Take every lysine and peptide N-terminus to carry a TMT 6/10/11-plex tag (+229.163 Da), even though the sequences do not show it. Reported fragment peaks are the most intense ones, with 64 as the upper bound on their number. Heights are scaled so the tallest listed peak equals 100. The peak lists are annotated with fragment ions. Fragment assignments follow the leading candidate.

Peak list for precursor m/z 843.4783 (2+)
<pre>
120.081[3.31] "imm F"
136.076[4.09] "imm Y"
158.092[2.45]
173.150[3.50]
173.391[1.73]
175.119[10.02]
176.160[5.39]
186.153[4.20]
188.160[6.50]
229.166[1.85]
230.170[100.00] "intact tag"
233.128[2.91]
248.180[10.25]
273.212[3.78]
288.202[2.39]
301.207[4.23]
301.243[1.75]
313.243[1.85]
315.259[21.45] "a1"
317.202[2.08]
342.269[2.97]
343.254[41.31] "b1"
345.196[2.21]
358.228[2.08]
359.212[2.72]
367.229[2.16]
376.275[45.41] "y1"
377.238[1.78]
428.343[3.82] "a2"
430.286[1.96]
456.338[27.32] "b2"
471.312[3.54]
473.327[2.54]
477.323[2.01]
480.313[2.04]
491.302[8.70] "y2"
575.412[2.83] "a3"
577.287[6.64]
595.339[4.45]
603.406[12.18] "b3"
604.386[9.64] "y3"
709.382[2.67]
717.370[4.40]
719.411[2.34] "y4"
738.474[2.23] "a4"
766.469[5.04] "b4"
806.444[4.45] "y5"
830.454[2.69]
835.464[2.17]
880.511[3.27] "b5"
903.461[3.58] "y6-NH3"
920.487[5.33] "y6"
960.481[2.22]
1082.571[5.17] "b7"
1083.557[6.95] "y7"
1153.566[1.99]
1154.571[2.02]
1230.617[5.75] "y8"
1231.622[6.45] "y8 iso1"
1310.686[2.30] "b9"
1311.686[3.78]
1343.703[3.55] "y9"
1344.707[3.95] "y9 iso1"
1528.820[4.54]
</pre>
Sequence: IIFYNSDIDK (prob. 0.99)
Modified residues: only the fixed ones
Calculated monoisotopic mass: 1684.9442 Da
Share of listed intensity explained: 73%
Backbone bonds with an ion: 9 of 9
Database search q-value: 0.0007
Taxon: Drosophila melanogaster
Precursor neutral mass: 1684.942 Da
Residues whose order the peaks leave open: none

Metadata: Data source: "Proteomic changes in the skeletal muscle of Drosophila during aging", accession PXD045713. Organism(s): Drosophila melanogaster. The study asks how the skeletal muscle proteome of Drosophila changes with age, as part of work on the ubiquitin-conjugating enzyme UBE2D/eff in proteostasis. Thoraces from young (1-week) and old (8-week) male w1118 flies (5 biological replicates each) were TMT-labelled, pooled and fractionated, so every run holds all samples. The enzyme used for digestion was trypsin. Tandem mass spectra were obtained on Orbitrap Fusion by means of HCD fragmentation.